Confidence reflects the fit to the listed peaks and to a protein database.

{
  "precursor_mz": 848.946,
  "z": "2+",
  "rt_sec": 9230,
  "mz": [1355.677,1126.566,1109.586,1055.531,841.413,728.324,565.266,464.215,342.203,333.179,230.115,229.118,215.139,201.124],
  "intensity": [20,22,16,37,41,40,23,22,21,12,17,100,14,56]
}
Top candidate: DLITQATLLYTMADK (high, 99%)
Bond coverage: 9 of 14; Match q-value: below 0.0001; Protein's organism: Homo sapiens
Ion assignments: 201.124 = a2, 215.139 = internal-IT, 229.118 = b2, 230.115 = internal-TQ, 333.179 = y3, 342.203 = b3, 464.215 = y4, 565.266 = y5, 728.324 = y6, 841.413 = y7, 1055.531 = y9, 1126.566 = y10, 1355.677 = y12

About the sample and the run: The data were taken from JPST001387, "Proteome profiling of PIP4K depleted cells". Biological source: Homo sapiens. The sample: strain: U2OS; material: cells. Proteins were cut into peptides with trypsin. Instrument: Q Exactive.